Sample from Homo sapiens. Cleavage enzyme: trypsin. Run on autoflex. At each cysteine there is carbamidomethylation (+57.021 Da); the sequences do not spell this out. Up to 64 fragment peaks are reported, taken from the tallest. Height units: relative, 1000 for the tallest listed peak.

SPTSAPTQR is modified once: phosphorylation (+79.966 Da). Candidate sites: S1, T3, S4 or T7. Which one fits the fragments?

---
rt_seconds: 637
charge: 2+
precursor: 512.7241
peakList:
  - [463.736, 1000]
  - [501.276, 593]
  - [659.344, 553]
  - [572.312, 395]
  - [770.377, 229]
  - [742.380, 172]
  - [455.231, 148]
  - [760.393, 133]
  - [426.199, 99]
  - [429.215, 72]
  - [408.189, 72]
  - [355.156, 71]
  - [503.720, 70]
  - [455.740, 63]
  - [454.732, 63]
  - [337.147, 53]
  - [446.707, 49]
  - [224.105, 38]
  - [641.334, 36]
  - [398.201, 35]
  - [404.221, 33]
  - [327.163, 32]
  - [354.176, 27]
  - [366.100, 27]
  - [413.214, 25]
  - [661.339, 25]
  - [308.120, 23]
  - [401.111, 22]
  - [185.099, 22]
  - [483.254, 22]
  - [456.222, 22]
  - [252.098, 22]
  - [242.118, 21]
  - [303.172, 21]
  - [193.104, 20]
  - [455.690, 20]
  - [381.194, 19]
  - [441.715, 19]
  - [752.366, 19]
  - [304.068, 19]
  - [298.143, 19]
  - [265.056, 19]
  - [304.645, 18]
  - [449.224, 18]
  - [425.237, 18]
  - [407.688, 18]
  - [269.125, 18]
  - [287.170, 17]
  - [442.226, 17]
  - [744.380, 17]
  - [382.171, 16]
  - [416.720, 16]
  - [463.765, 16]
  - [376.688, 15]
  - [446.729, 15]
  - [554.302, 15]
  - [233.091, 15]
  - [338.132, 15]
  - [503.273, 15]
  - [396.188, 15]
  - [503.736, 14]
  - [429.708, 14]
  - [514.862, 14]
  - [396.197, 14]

With the modification at S1, the peptide reads S(+79.97)PTSAPTQR. Looking at b2 at 265.056 and y7 at 760.393, the match is with S1, not with T3. b3 at 366.100, y6 at 659.344 and y7 at 760.393 can be matched with the modification on S1, but not with it on S4. y4 at 501.276, y5 at 572.312 and y6 at 659.344 can be explained by S1 but not by T7.

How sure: 0.99
Marked peaks:
y2 +QR: 303.172
y3 +T: 404.221
y4 +P: 501.276
y5 +A: 572.312
y6 +S: 659.344
y7 +T: 760.393
b2 +S(+79.97)P: 265.056
b3 +T: 366.100
y5-H2O: 554.302
y6-H2O: 641.334
y7-H2O: 742.380
b4-H3PO4: 355.156
b5-H3PO4: 426.199
b8-H3PO4: 752.366
parent-H3PO4++: 463.736
parent-H2O++: 503.720
int PTQ: 327.163
int APTQ: 398.201